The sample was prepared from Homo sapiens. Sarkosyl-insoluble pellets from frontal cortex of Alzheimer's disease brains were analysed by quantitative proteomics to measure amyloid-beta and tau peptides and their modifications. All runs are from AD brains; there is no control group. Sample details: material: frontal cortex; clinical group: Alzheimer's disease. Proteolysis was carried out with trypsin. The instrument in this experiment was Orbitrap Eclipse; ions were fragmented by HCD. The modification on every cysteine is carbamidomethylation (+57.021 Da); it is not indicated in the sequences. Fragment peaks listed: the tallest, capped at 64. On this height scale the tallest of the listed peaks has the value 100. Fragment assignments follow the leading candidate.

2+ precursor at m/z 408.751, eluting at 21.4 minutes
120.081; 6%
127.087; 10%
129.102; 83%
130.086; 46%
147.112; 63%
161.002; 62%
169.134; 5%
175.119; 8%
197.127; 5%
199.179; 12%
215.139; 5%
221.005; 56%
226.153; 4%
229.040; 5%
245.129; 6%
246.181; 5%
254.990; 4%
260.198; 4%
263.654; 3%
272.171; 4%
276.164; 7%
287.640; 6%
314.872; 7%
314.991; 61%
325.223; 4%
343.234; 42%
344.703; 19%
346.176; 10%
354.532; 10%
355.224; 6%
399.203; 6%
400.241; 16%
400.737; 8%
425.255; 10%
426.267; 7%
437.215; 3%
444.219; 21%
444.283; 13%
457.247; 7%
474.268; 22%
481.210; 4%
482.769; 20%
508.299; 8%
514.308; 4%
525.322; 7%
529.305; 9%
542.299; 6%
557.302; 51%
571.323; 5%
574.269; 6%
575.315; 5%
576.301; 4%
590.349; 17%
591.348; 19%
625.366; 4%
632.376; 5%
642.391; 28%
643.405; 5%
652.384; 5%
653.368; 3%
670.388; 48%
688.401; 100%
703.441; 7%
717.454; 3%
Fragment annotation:
y1 +K: 147.11
y2 +V: 246.18
y3 +P: 343.23
y4 +T: 444.28
y5 +F: 591.35
y6 +P: 688.40
y6++: 344.70
b2 +KP: 226.15
b4 +FT: 474.27
b5 +P: 571.32
b6 +V: 670.39
y1-H2O: 129.10
y1-NH3: 130.09
y3-H2O: 325.22
y4-H2O: 426.27
b4-NH3: 457.25
b6-H2O: 652.38
b6-NH3: 653.37
a6: 642.39
precursor-NH3++: 400.24
internal PV-CO: 169.13
internal PV: 197.13
internal PF: 245.13
internal PFT: 346.18
internal PFTPV: 542.30
imm F: 120.08
Best candidate: KPFTPVK, confident
Formula: C40H65N9O9; Bonds covered: 6 of 6; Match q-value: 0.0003; Protein match: Phenylalanine--tRNA ligase alpha subunit (FARSA, Q9Y285); Organism: Homo sapiens; Stretches of unproven order: none